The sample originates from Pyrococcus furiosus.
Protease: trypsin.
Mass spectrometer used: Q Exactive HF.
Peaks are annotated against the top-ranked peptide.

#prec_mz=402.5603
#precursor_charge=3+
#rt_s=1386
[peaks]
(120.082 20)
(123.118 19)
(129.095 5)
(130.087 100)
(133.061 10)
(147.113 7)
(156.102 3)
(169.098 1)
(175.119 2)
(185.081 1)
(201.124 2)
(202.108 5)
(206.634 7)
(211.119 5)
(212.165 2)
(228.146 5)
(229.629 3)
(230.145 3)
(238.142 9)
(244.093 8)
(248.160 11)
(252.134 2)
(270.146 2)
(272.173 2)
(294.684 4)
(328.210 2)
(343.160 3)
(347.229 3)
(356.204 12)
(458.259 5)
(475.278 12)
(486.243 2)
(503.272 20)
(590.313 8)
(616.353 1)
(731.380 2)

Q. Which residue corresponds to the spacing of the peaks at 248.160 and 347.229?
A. gap=99.069; residue=valine (V); residue mass=99.068

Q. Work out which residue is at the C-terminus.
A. Residue: lysine (K).

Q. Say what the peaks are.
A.
130.087 → y1-NH3+
120.082 → immonium F
503.272 → b4+
475.278 → a4+
356.204 → b3+
248.160 → y2+
590.313 → y5+
244.093 → internal DQ
147.113 → y1+
228.146 → b2+
211.119 → b2-NH3+
458.259 → y4-NH3+
347.229 → y3+
343.160 → internal DQV
731.380 → b6+
486.243 → b4-NH3+
201.124 → internal VT
328.210 → a3+
616.353 → b5+

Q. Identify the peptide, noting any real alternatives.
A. ARQFLDQVTK
How sure: secure, 99%
Alternatives: nothing close

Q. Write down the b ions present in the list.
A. b2, b3, b4, b5 and b6.

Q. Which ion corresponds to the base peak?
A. The m/z 130.087 peak is y1-NH3+, meaning the last residue (K), charge 1+ after loss of ammonia.

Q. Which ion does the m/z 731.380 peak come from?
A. The peak at m/z 731.380 comes from b6+, that is, the first 6 residues (ARQFLD), charge 1+.

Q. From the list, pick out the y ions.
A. y1, y2, y3 and y5.